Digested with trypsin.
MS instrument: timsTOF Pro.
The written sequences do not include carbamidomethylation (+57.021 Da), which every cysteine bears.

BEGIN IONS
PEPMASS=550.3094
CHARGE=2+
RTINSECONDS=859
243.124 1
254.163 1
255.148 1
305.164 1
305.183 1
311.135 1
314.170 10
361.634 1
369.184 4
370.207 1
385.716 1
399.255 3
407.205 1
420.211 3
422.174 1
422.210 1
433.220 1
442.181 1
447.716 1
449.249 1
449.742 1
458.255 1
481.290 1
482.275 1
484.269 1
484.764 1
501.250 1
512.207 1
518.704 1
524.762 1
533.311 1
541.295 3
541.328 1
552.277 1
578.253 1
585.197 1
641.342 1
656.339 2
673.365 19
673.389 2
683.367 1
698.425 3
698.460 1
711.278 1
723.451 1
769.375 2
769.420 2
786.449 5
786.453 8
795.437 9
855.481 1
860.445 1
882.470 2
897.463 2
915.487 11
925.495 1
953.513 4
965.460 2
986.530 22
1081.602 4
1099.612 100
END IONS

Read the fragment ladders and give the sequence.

Precursor (2+) at m/z 550.3094: neutral mass 1098.604 Da.

In the y series, reading runs from the C-terminus and begins at water plus a proton (19.018):
y? 305.183: +286.165 = unidentified residues
y? 420.211: +115.028 = a gap consistent with D
y? 673.365: +253.154 = possibly P + R (order not shown)
y? 786.449: +113.084 = L/I
y? 915.487: +129.038 = E
y? 986.530: +71.043 = A
Remainder from the last y ion to MH+: 113.08 = L/I

b ions read from the N-terminal end; the starting point is a proton (1.007):
b? 314.170: +313.163 = unidentified residues
b? 795.437: +481.267 = unidentified residues
b? 882.470: +87.033 = S
b? 953.513: +71.043 = A
From the last b ion to the whole peptide (MH+ - H2O): 128.09 = K

These singly charged ions give only part of the sequence: LAEL<253.154><115.028>SAK. L = Leu or Ile.

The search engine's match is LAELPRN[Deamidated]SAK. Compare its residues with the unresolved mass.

253.154 = PR (calculated 253.154)
115.028 = N[Deamidated] (calculated 115.027)
Peptide mass: 1098.603 Da (calculated).

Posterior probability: 99%
Fragment matches: prec (1099.61) | y9 (986.53) | y6 (673.37) | y8 (915.49) | b3 (314.17) | b7 (795.44) | y7 (786.45) | b9 (953.51) | y4 (420.21) | y7-NH3 (769.42) | b8 (882.47) | y6-NH3 (656.34) | y8-H2O++ (449.25) | internal LPRN[Deamidated] (482.28) | y9-H2O++ (484.76) | y8-NH3++ (449.74) | b8-NH3++ (433.22) | y8++ (458.26) | y3 (305.18)